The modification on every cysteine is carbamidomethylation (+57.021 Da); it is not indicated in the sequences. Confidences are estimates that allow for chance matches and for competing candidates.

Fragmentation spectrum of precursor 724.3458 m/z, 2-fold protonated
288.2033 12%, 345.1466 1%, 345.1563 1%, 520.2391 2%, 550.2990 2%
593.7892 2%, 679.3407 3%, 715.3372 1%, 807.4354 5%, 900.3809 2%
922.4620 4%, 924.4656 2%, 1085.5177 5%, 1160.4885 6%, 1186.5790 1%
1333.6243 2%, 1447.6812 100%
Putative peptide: GGFTYDKEFDIR - 0.99
Modifications: none
Elemental formula: C66H94N16O21
Calculated monoisotopic mass: 1446.6779 Da
Mass error: -0.6 ppm
Share of listed intensity explained: 96%
Backbone bonds with an ion: 7 of 11
Species: Caulobacter vibrioides
Observed mass: 1446.677 Da
Fragment ions:
288.2033 12% "y2", 345.1466 1% "unknown", 345.1563 1% "b4-18", 520.2391 2% "internal DKEF", 550.2990 2% "y4"
593.7892 2% "y9^2", 679.3407 3% "y5", 715.3372 1% "precursor-18^2", 807.4354 5% "y6", 900.3809 2% "unknown"
922.4620 4% "y7", 924.4656 2% "unknown", 1085.5177 5% "y8", 1160.4885 6% "b10", 1186.5790 1% "y9"
1333.6243 2% "unknown", 1447.6812 100% "precursor"

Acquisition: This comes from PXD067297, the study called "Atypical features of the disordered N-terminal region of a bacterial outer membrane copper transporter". The sample analysed here came from Caulobacter vibrioides NA1000. Sample details: strain: NA1000; medium: PYE. Proteins were digested with trypsin. Run on timsTOF Pro.